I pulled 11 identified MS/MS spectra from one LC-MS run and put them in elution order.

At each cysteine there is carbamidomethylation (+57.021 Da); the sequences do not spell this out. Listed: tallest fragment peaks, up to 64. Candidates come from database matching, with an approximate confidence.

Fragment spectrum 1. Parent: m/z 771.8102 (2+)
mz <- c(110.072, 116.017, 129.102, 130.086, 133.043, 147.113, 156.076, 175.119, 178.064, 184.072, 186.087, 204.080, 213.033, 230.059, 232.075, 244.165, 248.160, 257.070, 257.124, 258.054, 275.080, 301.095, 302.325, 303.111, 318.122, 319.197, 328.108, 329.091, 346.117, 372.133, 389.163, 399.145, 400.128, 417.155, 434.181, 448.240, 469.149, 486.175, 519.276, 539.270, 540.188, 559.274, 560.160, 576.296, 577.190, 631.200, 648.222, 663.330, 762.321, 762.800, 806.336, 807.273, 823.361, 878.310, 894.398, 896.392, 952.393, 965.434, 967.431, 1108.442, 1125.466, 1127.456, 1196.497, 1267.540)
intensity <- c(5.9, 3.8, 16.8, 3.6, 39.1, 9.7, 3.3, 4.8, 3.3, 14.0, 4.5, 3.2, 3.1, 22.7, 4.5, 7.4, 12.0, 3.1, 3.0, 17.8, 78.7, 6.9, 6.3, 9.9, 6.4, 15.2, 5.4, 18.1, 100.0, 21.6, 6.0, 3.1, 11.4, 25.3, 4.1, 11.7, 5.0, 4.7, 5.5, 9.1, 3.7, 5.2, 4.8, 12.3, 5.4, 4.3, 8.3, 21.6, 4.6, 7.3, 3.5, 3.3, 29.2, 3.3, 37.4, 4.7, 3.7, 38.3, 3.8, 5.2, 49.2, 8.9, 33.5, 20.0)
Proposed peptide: CNAACAACSGAEATK isolated at M+1
Probability correct: 99%
Ion assignments: 129.102 -> y1-H2O | 130.086 -> y1-NH3 | 133.043 -> a1 | 147.113 -> y1 | 186.087 -> NA internal | 204.080 -> AC-CO internal | 232.075 -> AC internal | 248.160 -> y2 | 257.070 -> b2-H2O | 257.124 -> NAA internal | 258.054 -> b2-NH3 | 275.080 -> b2 | 303.111 -> AAC internal | 318.122 -> a3 | 319.197 -> y3 | 328.108 -> b3-H2O | 329.091 -> b3-NH3 | 346.117 -> b3 | 399.145 -> b4-H2O | 400.128 -> b4-NH3 | 417.155 -> b4 | 448.240 -> y4 | 519.276 -> y5 | 559.274 -> y6-NH3 | 560.160 -> b5-NH3 | 576.296 -> y6 | 577.190 -> b5 | 631.200 -> b6-NH3 | 648.222 -> b6 | 663.330 -> y7 | 762.800 -> precursor-NH3++ | 806.336 -> y8-NH3 | 823.361 -> y8 | 894.398 -> y9 | 965.434 -> y10 | 1108.442 -> y11-NH3 | 1125.466 -> y11 | 1196.497 -> y12 | 1267.540 -> y13

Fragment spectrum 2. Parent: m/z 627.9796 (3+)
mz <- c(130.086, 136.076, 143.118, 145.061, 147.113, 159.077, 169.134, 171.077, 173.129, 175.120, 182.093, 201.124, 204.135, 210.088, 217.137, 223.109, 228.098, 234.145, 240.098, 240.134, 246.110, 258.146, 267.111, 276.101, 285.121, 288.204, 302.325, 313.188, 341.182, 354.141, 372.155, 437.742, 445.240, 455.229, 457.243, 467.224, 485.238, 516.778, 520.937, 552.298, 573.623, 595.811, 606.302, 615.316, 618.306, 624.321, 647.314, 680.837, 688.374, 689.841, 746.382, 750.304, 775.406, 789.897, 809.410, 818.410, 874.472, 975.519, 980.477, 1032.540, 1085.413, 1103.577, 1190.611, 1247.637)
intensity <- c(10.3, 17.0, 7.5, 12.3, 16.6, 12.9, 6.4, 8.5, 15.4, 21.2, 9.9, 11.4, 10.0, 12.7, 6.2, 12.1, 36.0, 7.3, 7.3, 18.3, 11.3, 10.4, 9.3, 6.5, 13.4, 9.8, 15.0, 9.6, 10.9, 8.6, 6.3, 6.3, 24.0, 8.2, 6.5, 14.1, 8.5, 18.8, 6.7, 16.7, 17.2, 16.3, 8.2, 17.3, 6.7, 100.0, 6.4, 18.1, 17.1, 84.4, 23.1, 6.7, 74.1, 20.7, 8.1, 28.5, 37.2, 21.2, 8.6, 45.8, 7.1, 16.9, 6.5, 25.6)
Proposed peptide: GSTGSLMGSAGTVSSRPGSGK isolated at M+1
Probability correct: 99%
Ion assignments: 130.086 -> y1-NH3 | 145.061 -> b2 | 147.113 -> y1 | 159.077 -> TG internal | 173.129 -> SL-CO internal | 201.124 -> SL internal | 204.135 -> y2 | 228.098 -> b3-H2O | 240.134 -> GSL-H2O internal | 246.110 -> b3 | 258.146 -> GSL internal | 276.101 -> MGS internal | 285.121 -> b4-H2O | 372.155 -> b5-H2O | 437.742 -> y9++ | 445.240 -> y5 | 485.238 -> b6-H2O | 516.778 -> y11++ | 552.298 -> y12++ | 595.811 -> y13++ | 615.316 -> y14-H2O++ | 624.321 -> y14++ | 680.837 -> y15-H2O++ | 688.374 -> y7 | 689.841 -> y15++ | 746.382 -> y16++ | 775.406 -> y8 | 789.897 -> y17++ | 809.410 -> y18-H2O++ | 818.410 -> y18++ | 874.472 -> y9 | 975.519 -> y10 | 1032.540 -> y11 | 1103.577 -> y12 | 1190.611 -> y13 | 1247.637 -> y14

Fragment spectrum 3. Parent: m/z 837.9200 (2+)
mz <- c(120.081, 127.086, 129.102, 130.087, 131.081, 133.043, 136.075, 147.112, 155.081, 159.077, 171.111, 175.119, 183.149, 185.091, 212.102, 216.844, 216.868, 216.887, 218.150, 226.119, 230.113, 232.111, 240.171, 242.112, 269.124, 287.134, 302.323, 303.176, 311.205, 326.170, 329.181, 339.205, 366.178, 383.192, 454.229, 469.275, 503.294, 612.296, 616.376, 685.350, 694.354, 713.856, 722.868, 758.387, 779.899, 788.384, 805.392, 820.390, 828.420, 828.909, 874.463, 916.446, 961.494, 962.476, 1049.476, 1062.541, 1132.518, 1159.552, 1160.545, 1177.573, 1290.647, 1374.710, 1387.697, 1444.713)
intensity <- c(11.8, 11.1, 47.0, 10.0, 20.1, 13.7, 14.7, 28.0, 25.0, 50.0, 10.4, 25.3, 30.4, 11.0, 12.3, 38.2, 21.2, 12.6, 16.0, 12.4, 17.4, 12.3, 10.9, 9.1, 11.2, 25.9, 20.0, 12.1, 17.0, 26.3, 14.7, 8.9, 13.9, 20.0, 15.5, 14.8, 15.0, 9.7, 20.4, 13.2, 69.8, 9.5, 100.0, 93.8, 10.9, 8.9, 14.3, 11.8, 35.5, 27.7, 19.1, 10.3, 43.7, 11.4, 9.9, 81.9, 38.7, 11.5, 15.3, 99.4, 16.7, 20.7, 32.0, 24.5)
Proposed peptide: SAAGPIDTSEELREAK isolated at M+1
Probability correct: 99%
Ion assignments: 127.086 -> GP-CO internal | 129.102 -> y1-H2O | 130.087 -> y1-NH3 | 131.081 -> a2 | 147.112 -> y1 | 155.081 -> GP internal | 159.077 -> b2 | 212.102 -> b3-H2O | 218.150 -> y2 | 226.119 -> AGP internal | 230.113 -> b3 | 269.124 -> b4-H2O | 287.134 -> b4 | 326.170 -> PID internal | 329.181 -> y3-H2O | 339.205 -> AGPI internal | 366.178 -> b5-H2O | 383.192 -> GPID internal | 503.294 -> y4 | 612.296 -> b7 | 616.376 -> y5 | 685.350 -> y12-H2O++ | 694.354 -> y12++ | 713.856 -> y13-H2O++ | 722.868 -> y13++ | 758.387 -> y14++ | 828.420 -> precursor-H2O++ | 828.909 -> precursor-NH3++ | 874.463 -> y7 | 961.494 -> y8 | 1062.541 -> y9 | 1159.552 -> y10-H2O | 1160.545 -> y10-NH3 | 1177.573 -> y10 | 1290.647 -> y11 | 1387.697 -> y12 | 1444.713 -> y13

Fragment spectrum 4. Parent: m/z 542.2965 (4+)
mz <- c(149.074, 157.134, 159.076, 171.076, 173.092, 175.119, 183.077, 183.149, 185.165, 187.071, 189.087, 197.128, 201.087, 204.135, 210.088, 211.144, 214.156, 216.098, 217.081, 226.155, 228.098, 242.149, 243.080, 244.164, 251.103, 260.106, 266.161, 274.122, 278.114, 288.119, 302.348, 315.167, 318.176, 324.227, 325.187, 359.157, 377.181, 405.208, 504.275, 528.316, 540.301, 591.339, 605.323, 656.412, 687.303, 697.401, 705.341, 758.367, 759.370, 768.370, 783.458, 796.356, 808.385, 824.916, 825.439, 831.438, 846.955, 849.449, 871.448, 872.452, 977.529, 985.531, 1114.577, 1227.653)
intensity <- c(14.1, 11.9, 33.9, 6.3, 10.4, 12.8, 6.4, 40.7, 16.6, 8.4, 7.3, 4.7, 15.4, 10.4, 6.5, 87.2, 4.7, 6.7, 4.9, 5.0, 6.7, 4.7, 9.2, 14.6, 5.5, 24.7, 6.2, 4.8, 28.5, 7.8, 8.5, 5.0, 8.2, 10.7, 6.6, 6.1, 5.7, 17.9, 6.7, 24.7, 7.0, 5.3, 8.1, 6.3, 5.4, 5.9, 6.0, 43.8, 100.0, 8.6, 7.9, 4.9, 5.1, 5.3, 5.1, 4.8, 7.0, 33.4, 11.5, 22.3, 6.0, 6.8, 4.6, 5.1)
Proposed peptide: MQLVSQLHSQDAGLKPVQGK isolated at M+2
Probability correct: 90%
Ion assignments: 204.135 -> y2 | 243.080 -> b2-NH3 | 260.106 -> b2 | 315.167 -> y3-NH3 | 528.316 -> y5 | 605.323 -> y12-H2O++ | 656.412 -> y6 | 846.955 -> y16++ | 1227.653 -> y12

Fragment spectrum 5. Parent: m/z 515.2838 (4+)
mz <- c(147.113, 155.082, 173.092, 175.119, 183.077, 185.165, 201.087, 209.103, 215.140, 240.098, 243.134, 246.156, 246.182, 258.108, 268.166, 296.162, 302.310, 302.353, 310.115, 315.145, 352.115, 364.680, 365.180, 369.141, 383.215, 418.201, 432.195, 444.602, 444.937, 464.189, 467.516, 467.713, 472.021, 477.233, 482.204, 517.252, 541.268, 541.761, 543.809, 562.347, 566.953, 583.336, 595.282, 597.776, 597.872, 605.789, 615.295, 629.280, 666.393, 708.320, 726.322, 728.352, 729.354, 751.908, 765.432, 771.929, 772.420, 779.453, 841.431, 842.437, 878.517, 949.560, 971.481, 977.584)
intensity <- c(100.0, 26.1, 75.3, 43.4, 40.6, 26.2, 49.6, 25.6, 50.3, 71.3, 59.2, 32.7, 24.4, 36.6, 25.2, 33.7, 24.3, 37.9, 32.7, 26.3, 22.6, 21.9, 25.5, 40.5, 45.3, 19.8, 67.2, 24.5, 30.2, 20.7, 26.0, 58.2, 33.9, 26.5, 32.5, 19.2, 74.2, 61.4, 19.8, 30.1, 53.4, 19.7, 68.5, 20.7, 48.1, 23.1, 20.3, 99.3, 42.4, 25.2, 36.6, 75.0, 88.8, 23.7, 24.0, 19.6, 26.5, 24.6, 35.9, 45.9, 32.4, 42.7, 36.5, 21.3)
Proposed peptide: DGHTALMHAVLNNRPALVK isolated at M+1
Probability correct: 99%
Ion assignments: 147.113 -> y1 | 246.182 -> y2 | 310.115 -> b3 | 432.195 -> b8++ | 444.602 -> y12+++ | 444.937 -> y12+++ 13C | 464.189 -> b5-H2O | 467.713 -> b9++ | 472.021 -> y17++++ | 482.204 -> b5 | 517.252 -> b10++ | 562.347 -> y10++ | 566.953 -> b16+++ | 583.336 -> y16+++ | 595.282 -> b6 | 597.872 -> y11++ | 666.393 -> y12++ | 708.320 -> b7-H2O | 726.322 -> b7

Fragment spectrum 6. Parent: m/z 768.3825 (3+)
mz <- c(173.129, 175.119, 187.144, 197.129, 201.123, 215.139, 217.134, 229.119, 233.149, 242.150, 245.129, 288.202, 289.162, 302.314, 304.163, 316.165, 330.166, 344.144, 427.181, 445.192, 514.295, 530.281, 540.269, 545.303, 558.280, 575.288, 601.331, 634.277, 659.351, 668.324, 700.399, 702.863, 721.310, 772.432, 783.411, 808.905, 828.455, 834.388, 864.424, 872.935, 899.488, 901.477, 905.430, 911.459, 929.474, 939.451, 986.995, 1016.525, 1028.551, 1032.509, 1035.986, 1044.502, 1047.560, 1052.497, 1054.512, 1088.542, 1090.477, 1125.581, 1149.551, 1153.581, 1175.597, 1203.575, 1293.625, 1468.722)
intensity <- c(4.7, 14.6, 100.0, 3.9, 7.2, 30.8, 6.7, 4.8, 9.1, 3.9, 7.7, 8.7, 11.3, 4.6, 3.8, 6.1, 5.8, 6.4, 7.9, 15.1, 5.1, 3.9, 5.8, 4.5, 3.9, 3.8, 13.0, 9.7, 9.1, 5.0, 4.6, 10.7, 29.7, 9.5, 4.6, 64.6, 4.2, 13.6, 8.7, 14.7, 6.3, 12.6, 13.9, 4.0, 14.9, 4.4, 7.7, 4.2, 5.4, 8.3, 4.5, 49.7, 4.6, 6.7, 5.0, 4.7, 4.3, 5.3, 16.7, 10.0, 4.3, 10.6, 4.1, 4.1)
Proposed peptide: TIDDLQPDRVPFAISSEENR isolated at M+1
Probability correct: 99%
Ion assignments: 173.129 -> IS-CO internal | 175.119 -> y1 | 187.144 -> a2 | 197.129 -> b2-H2O | 201.123 -> IS internal | 215.139 -> b2 | 217.134 -> PF-CO internal | 229.119 -> ID internal | 242.150 -> LQ internal | 245.129 -> PF internal | 289.162 -> y2 | 316.165 -> PFA internal | 330.166 -> b3 | 344.144 -> IDD internal | 427.181 -> b4-H2O | 445.192 -> b4 | 530.281 -> a5 | 540.269 -> b5-H2O | 558.280 -> b5 | 634.277 -> y5 | 668.324 -> b6-H2O | 702.863 -> y12++ | 721.310 -> y6 | 808.905 -> y14++ | 834.388 -> y7 | 864.424 -> y15-NH3++ | 872.935 -> y15++ | 905.430 -> y8 | 929.474 -> y16++ | 986.995 -> y17++ | 1035.986 -> y18-NH3++ | 1044.502 -> y18++ | 1052.497 -> y9 | 1054.512 -> b9 | 1125.581 -> a10 | 1149.551 -> y10 | 1153.581 -> b10

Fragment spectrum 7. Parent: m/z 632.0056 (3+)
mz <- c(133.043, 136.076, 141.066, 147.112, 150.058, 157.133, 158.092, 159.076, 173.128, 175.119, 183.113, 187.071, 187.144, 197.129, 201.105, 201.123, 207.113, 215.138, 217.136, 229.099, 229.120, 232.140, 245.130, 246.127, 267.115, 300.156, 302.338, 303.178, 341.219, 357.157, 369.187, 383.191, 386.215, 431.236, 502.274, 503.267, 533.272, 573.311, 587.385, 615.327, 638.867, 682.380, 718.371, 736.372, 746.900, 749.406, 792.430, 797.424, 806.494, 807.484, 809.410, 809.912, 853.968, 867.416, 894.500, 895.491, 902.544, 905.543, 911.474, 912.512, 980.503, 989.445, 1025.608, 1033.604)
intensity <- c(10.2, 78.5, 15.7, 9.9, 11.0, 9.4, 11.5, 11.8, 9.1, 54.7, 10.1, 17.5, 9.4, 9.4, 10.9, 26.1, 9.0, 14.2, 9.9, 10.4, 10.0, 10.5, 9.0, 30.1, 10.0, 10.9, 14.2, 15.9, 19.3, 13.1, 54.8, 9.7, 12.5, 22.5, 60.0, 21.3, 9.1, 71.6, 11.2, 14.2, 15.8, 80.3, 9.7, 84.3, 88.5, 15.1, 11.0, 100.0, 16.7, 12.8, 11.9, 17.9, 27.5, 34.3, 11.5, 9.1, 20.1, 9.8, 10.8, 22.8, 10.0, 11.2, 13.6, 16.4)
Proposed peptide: ADLTESSMRPFLLVTGR isolated at M+1
Probability correct: 99%
Ion assignments: 158.092 -> y1-NH3 | 159.076 -> a2 | 175.119 -> y1 | 187.071 -> b2 | 232.140 -> y2 | 300.156 -> b3 | 383.191 -> b4-H2O | 638.867 -> y11++ | 682.380 -> y12++ | 746.900 -> y13++ | 797.424 -> y14++ | 853.968 -> y15++ | 902.544 -> y8 | 911.474 -> y16++

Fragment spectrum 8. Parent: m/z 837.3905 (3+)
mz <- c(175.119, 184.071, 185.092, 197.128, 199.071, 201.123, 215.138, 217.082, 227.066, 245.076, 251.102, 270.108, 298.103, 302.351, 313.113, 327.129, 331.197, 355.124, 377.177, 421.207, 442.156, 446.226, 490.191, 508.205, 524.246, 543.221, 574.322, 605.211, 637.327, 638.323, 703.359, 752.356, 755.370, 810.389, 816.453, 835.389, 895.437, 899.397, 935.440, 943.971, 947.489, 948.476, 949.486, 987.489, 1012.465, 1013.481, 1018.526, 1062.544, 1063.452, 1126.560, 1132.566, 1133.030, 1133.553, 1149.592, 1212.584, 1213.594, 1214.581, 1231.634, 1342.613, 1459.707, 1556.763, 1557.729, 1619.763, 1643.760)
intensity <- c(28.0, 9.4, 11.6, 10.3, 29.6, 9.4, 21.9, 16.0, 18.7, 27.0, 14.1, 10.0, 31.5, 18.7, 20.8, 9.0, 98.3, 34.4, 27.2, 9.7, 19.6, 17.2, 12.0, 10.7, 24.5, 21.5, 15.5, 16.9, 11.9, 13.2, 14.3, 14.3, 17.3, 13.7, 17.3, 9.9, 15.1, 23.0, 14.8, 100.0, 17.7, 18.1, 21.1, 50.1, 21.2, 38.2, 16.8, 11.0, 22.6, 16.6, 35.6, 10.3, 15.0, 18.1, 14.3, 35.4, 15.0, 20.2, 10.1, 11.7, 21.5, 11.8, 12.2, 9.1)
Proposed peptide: EDAGYSPGLCDLVNAMLEKDPSK isolated at M+1
Probability correct: 99%
Ion assignments: 185.092 -> SP internal | 217.082 -> a2 | 227.066 -> b2-H2O | 245.076 -> b2 | 251.102 -> YS internal | 298.103 -> b3-H2O | 331.197 -> y3 | 355.124 -> b4-H2O | 446.226 -> y4 | 543.221 -> PGLCD internal | 574.322 -> y5 | 605.211 -> b6-H2O | 703.359 -> y6 | 810.389 -> y14++ | 816.453 -> y7 | 895.437 -> y16++ | 935.440 -> y17-NH3++ | 943.971 -> y17++ | 947.489 -> y8 | 987.489 -> y18++ | 1018.526 -> y9 | 1132.566 -> y10 | 1133.030 -> y21++ | 1231.634 -> y11 | 1619.763 -> y14

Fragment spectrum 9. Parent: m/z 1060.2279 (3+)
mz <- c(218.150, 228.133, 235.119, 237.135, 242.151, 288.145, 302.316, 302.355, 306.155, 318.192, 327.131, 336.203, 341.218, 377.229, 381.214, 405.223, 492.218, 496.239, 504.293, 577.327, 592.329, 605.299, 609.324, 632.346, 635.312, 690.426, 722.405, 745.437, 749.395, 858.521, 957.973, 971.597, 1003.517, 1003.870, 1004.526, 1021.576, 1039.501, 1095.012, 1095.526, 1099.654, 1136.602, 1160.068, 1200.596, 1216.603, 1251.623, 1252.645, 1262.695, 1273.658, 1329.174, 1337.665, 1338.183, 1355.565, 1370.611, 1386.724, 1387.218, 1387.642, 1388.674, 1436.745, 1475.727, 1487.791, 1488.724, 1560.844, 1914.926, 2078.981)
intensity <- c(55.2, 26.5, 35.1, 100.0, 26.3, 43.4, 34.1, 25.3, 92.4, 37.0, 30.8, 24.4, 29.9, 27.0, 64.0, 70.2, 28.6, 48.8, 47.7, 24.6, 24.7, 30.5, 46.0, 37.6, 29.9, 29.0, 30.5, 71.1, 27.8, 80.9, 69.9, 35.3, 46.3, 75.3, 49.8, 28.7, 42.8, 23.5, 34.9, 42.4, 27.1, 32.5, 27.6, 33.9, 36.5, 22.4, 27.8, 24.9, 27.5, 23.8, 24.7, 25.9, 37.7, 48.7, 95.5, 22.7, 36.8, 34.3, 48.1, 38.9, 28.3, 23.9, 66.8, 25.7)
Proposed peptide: APHVVQLILQYPNDISHDDVSLLLDYAK isolated at M+2
Probability correct: 99%
Ion assignments: 218.150 -> y2 | 228.133 -> VQ internal | 235.119 -> PH internal | 237.135 -> HV internal | 242.151 -> QL internal | 288.145 -> b3-H2O | 306.155 -> b3 | 327.131 -> PND internal | 336.203 -> HVV internal | 341.218 -> VQL internal | 377.229 -> a4 | 381.214 -> y3 | 405.223 -> b4 | 496.239 -> y4 | 504.293 -> b5 | 609.324 -> y5 | 632.346 -> b6 | 722.405 -> y6 | 745.437 -> b7 | 858.521 -> b8 | 957.973 -> y17++ | 971.597 -> b9 | 1021.576 -> y9 | 1039.501 -> y18++ | 1095.012 -> y19-NH3++ | 1099.654 -> b10 | 1136.602 -> y10 | 1160.068 -> y20++ | 1216.603 -> y21++ | 1251.623 -> y11 | 1386.724 -> y24++ | 1387.218 -> y24++ 13C | 1475.727 -> y13 | 1914.926 -> y17

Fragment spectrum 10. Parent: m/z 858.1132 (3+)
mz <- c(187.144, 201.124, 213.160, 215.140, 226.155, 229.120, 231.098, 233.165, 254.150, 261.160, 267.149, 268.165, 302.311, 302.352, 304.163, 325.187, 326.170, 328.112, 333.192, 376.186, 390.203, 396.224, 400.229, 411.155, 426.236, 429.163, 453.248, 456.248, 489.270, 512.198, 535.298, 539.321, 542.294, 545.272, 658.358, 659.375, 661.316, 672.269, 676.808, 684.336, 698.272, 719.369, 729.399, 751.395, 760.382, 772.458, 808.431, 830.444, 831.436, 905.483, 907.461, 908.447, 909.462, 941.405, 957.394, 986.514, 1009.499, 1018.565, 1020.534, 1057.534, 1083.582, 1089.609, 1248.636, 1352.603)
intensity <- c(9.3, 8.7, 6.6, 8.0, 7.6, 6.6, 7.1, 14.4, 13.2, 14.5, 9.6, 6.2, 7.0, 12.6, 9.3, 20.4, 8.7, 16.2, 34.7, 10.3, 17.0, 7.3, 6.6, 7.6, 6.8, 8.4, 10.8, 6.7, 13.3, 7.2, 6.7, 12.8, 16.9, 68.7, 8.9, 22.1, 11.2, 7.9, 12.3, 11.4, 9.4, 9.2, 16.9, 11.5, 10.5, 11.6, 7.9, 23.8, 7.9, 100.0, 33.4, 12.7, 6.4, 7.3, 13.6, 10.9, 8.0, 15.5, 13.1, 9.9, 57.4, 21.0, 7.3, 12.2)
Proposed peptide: RPNSQTPLDLSLDLLFVEDLER isolated at M+2
Probability correct: 90%
Ion assignments: 304.163 -> y2 | 661.316 -> y5 | 684.336 -> b6 | 719.369 -> b13++ | 760.382 -> y6 | 830.444 -> y14-NH3++ | 907.461 -> y7 | 1009.499 -> b9 | 1020.534 -> y8 | 1248.636 -> y10
Probably mixed in: IFEVLGLPDDTTWPGVTALPDWK/3 at m/z 857.44, with 261.160 -> b2 | 333.192 -> y2 | 390.203 -> b3 | 489.270 -> b4 | 545.272 -> y4 | 658.358 -> y5 | 659.375 -> b6 | 772.458 -> b7 | 1083.582 -> y10

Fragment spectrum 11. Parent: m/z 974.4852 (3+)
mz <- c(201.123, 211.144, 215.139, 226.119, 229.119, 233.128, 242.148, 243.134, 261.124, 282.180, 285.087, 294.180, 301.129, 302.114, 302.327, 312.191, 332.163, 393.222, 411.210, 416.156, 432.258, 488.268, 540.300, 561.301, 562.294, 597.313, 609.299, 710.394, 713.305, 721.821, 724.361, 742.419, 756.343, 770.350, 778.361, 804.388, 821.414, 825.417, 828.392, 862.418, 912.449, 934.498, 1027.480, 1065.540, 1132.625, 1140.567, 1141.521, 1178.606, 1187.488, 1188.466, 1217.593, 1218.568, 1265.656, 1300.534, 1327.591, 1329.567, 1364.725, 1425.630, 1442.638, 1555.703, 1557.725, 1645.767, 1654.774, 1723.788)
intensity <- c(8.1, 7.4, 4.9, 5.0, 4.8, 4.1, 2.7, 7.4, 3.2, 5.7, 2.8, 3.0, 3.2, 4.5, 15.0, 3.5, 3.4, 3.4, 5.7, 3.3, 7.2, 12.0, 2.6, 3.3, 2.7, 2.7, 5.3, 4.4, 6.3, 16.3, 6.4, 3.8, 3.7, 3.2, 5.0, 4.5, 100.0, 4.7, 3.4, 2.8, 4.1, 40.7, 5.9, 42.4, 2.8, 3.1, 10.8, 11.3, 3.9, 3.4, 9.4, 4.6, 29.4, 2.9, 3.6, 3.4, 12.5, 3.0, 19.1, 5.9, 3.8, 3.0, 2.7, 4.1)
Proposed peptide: AAIHFGLDSDNWDIVSLMLPYEASVR isolated at M+2
Probability correct: 99%
Ion assignments: 201.123 -> SL internal | 211.144 -> LP internal | 229.119 -> LD internal | 233.128 -> PY-CO internal | 261.124 -> PY internal | 301.129 -> NW internal | 302.114 -> WD internal | 332.163 -> SLM internal | 393.222 -> b4 | 411.210 -> y7++ | 416.156 -> DNW internal | 432.258 -> y4 | 540.300 -> b5 | 561.301 -> y5 | 597.313 -> b6 | 710.394 -> b7 | 713.305 -> b13-NH3++ | 721.821 -> b13++ | 724.361 -> y6 | 778.361 -> b14++ | 804.388 -> y7-NH3 | 821.414 -> y7 | 825.417 -> b8 | 862.418 -> b16-H2O++ | 912.449 -> b9 | 934.498 -> y8 | 1027.480 -> b10 | 1065.540 -> y9 | 1141.521 -> b11 | 1178.606 -> y10 | 1265.656 -> y11 | 1327.591 -> b12 | 1364.725 -> y12 | 1425.630 -> b13-NH3 | 1442.638 -> b13 | 1555.703 -> b14 | 1654.774 -> b15 | 1723.788 -> b16-H2O

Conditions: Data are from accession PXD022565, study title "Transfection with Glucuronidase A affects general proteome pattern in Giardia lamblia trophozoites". This one is from Giardia duodenalis assemblage B. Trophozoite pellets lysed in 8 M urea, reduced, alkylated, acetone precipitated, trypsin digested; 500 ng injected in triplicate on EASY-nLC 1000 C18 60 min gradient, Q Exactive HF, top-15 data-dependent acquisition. The enzyme used for digestion was trypsin. Instrument used: Q Exactive HF. Fragmentation used: HCD.